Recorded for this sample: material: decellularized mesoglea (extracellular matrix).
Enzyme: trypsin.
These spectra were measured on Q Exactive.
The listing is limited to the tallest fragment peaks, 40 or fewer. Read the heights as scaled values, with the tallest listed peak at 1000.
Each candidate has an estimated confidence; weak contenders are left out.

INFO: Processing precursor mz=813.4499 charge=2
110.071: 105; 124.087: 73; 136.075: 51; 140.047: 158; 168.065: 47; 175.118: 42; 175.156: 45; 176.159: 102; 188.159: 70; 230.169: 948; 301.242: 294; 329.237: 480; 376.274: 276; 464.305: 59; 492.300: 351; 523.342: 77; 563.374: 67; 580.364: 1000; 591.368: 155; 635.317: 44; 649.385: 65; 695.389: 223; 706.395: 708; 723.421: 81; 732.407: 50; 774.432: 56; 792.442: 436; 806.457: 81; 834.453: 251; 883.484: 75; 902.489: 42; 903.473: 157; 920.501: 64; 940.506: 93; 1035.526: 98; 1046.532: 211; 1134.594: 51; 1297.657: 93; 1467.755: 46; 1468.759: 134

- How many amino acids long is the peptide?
  10 residues long.

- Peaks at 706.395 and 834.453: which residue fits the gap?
  The difference is 128.058, which corresponds to glutamine (Q), residue mass 128.059.

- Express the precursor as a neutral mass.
  The m/z less the proton mass (1.00728), all multiplied by 2, is 1624.885 Da.

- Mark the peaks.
  136.075 = imm. Y | 230.169 = whole tag | 301.242 = a1+ | 329.237 = b1+ | 376.274 = y1+ | 464.305 = a2+ | 492.300 = b2+ | 523.342 = y2+ | 563.374 = a3+ | 580.364 = y3+ | 591.368 = b3+ | 695.389 = y4+ | 706.395 = b4+ | 792.442 = y5+ | 806.457 = a5+ | 834.453 = b5+ | 903.473 = y6-NH3+ | 920.501 = y6+ | 1035.526 = y7+ | 1046.532 = b7+ | 1134.594 = y8+ | 1297.657 = y9+

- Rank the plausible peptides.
  (tmt)-VYVDQPN(deam)GFK(tmt) [99%]

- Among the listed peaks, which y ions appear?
  y1, y2, y3, y4, y5, y6, y7, y8 and y9.

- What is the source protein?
  MARVEL domain-containing protein (NEMVEDRAFT_v1g182641, A7RW51), residues 73 to 82.

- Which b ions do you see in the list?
  b1, b2, b3, b4, b5 and b7.

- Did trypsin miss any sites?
  Missed cleavages: none.